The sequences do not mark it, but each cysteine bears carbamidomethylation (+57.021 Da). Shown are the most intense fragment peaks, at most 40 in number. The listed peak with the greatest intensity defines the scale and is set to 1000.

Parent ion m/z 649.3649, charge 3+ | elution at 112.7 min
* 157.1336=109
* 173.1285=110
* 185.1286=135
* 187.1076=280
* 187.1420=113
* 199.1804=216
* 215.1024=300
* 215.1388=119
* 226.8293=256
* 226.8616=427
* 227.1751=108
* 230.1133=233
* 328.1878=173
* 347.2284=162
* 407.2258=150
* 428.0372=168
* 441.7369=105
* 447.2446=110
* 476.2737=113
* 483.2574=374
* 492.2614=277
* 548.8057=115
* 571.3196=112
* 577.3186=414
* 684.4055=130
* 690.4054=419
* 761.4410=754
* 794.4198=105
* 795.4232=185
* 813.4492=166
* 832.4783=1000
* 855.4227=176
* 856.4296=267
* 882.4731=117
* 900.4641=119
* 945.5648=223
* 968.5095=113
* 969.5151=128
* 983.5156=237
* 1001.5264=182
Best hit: TQAKAALESTLAAITESLK
Match confidence: secure
PTMs: none | Elemental formula: C84H148N22O30 | Calculated monoisotopic mass: 1945.0732 Da | Error: -0.2 ppm | Cleavages seen: 11 of 18 | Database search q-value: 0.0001 | Observed mass: 1945.073 Da
Assignments:
157.1336 int. AL-28
185.1286 int. AL
215.1388 int. TL
230.1133 b2
347.2284 y3
407.2258 b8^2
441.7369 b9-18^2
476.2737 y4
483.2574 b5-17
492.2614 b10-18^2
548.8057 b11-18^2
571.3196 b6
577.3186 y5
684.4055 b7
690.4054 y6
761.4410 y7
813.4492 b8
832.4783 y8
882.4731 b9-18
945.5648 y9
983.5156 b10-18
1001.5264 b10

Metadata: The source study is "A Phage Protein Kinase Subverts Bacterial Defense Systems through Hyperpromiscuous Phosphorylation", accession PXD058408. The sample material stems from Escherichia coli. The study asks how the T7 phage kinase (T7K, gene 0.7) counteracts bacterial defences, using phosphoproteomics of E. coli infected with wild-type T7 and kinase mutants, other phages, or carrying defence systems. The design includes uninfected controls, kinase knockout and catalytic-dead T7 mutants, time courses, and three biological replicates per infection state. Experimental condition: material: cells. Protease for the digest: trypsin. Tandem mass spectra were obtained by HCD.